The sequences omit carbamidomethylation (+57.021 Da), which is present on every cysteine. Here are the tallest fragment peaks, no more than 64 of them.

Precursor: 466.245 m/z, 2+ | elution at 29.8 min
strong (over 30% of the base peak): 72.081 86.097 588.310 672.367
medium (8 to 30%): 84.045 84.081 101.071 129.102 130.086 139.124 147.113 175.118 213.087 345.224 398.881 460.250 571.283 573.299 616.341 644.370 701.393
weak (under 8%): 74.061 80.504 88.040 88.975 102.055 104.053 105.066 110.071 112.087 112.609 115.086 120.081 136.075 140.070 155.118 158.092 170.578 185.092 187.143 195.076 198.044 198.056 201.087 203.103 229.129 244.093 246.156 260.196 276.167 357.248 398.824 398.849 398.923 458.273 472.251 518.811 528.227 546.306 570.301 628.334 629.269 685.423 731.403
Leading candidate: ETIQDVAR, probability 0.99
PTMs: none | Chemical formula: C38H66N12O15 | Calculated mass: 930.4771 Da | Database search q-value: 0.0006
Labelled peaks: 86.097 [L/I immonium], 588.310 [y5], 72.081 [V immonium], 460.250 [y4], 571.283 [y5-NH3], 345.224 [y3], 175.118 [y1], 701.393 [y6], 101.071 [Q immonium], 84.045 [E-H2O immonium], 213.087 [b2-H2O], 74.061 [T immonium], 102.055 [a1], 246.156 [y2], 203.103 [a2], 229.129 [y2-NH3], 244.093 [int QD], 570.301 [y5-H2O], 88.040 [D immonium], 112.087 [R-NH3 immonium], 158.092 [y1-NH3]

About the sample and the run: Material from Schistosoma mansoni was analysed. Proteins were cut into peptides with trypsin. For these measurements the instrument was Q Exactive HF.